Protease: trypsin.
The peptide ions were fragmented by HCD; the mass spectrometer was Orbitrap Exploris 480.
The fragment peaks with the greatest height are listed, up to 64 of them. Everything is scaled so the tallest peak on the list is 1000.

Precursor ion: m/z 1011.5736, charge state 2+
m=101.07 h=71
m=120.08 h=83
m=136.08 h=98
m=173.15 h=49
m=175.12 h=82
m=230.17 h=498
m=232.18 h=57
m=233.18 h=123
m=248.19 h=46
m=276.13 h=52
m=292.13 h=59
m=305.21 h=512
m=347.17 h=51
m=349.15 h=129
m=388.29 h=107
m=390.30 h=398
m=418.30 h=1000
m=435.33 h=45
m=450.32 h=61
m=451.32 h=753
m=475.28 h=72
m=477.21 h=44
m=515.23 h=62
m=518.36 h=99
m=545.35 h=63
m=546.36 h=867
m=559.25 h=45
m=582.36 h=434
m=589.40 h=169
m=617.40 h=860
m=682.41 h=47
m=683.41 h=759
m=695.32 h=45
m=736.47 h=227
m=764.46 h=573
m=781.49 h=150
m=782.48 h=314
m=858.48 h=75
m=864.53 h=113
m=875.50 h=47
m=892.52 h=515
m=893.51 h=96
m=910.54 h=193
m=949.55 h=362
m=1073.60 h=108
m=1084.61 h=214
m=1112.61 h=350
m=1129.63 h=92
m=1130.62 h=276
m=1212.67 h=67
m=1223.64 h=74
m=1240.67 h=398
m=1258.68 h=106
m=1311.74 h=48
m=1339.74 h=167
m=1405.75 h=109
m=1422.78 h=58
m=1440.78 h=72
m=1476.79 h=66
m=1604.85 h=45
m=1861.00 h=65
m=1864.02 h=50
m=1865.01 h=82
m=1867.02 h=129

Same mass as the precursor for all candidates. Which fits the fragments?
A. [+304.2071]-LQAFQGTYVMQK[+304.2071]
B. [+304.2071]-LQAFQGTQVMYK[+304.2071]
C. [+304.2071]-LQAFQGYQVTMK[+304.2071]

[+304.2071]-LQAFQGYQVTMK[+304.2071], choice C.

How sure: 99%
Explained peaks: immonium Q (101.07), immonium F (120.08), immonium Y (136.08), int. FQ (276.13), int. YQ (292.13), tag ion (305.21), int. QAF (347.17), int. QGY (349.15), a1 (390.30), b1 (418.30), y1 (451.32), int. QGYQ (477.21), a2 (518.36), b2 (546.36), y2 (582.36), a3 (589.40), b3 (617.40), y3 (683.41), a4 (736.47), b4 (764.46), y4 (782.48), a5 (864.53), b5-NH3 (875.50), b5 (892.52), y5-NH3 (893.51), y5 (910.54), b6 (949.55), y6 (1073.60), a7 (1084.61), b7 (1112.61), y7 (1130.62), a8 (1212.67), b8-NH3 (1223.64), b8 (1240.67), y8 (1258.68), a9 (1311.74), b9 (1339.74), y9 (1405.75), b10-H2O (1422.78), b10 (1440.78), y10 (1476.79), y11 (1604.85)